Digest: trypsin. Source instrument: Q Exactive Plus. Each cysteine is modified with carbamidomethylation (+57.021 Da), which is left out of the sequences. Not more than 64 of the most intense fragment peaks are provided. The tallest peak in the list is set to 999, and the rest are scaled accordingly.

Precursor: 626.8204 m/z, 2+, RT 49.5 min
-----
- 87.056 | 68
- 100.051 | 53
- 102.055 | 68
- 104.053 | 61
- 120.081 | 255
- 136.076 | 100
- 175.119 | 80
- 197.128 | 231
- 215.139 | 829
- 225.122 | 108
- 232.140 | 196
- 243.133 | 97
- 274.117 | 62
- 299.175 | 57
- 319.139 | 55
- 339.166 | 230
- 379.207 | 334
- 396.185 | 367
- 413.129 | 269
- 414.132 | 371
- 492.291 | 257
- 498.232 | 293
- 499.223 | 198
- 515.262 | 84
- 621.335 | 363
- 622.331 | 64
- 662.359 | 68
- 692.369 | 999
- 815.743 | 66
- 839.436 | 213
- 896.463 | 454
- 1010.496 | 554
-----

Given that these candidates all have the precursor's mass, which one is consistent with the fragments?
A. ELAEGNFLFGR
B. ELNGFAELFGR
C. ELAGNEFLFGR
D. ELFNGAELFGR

The answer is B. b and y ions matched: 6 for A, 10 for B, 6 for C and 8 for D.

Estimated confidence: near certain
What each peak is: imm. N at 87.056; a1 at 102.055; imm. F at 120.081; y1 at 175.119; a2 at 215.139; b2-H2O at 225.122; y2 at 232.140; b2 at 243.133; internal-NGF at 319.139; b3-H2O at 339.166; y3 at 379.207; b4-H2O at 396.185; y4 at 492.291; y5 at 621.335; y6 at 692.369; y7 at 839.436; y8 at 896.463; y9 at 1010.496